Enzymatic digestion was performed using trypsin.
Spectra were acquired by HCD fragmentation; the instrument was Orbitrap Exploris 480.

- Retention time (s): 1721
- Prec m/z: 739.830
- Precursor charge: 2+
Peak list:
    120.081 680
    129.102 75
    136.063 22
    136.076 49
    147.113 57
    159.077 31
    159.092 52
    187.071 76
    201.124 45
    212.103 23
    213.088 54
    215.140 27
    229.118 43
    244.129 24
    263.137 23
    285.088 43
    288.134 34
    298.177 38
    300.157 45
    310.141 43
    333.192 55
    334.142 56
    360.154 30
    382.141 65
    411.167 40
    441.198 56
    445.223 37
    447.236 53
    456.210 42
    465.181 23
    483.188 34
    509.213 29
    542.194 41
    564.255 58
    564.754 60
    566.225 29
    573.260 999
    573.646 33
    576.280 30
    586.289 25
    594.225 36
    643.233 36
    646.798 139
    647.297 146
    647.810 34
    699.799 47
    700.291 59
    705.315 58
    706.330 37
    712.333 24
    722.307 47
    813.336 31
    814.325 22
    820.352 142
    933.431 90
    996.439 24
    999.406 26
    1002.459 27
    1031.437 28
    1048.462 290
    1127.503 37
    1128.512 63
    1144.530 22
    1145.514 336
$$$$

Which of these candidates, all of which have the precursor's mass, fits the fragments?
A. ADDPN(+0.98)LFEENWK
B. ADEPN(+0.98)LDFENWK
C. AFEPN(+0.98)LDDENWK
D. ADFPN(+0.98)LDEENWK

D, peptide ADFPN(+0.98)LDEENWK. How many b and y ions does each candidate match? 7 for A, 6 for B, 4 for C and 13 for D.

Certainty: high
Annotation: imm. F = 120.081, y1-H2O = 129.102, y1 = 147.113, a2 = 159.077, imm. W = 159.092, b2 = 187.071, int(N(+0.98)L-CO) = 201.124, int(PN(+0.98)) = 213.088, int(N(+0.98)L) = 229.118, y2 = 333.192, b3 = 334.142, int(DFP) = 360.154, int(PN(+0.98)LD) = 441.198, y3 = 447.236, y9-H2O++ = 564.255, y9-NH3++ = 564.754, y9++ = 573.260, y4 = 576.280, y10++ = 646.798, y10++ 13C = 647.297, y5 = 705.315, y6 = 820.352, y7 = 933.431, y8-NH3 = 1031.437, y8 = 1048.462, y9-H2O = 1127.503, y9 = 1145.514